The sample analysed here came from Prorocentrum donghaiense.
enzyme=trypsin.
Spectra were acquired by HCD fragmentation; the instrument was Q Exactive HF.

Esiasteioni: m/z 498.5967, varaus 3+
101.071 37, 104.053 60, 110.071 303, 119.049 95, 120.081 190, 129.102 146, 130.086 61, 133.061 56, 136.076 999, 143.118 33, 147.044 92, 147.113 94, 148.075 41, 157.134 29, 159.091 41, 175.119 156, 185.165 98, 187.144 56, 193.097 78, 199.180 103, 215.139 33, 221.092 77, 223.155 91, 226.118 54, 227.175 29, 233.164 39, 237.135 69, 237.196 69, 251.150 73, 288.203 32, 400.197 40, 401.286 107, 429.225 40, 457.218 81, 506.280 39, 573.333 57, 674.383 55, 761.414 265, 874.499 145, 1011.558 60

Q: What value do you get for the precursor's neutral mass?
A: A neutral mass of 1492.768 Da follows from (m/z − 1.00728) × 3.

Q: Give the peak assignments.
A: {"175.119": "y1", "288.203": "y2", "401.286": "y3", "573.333": "y5", "674.383": "y6", "761.414": "y7", "874.499": "y8", "1011.558": "y9", "506.280": "y9++", "221.092": "b2", "193.097": "a2", "199.180": "internal IL-CO", "223.155": "internal HI-CO", "227.175": "internal IL", "237.135": "internal VH", "251.150": "internal HI", "400.197": "internal YVH", "457.218": "internal GYVH", "110.071": "immonium H", "136.076": "immonium Y"}

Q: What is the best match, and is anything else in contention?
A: YGYVHISTGDILR
Match confidence: 0.99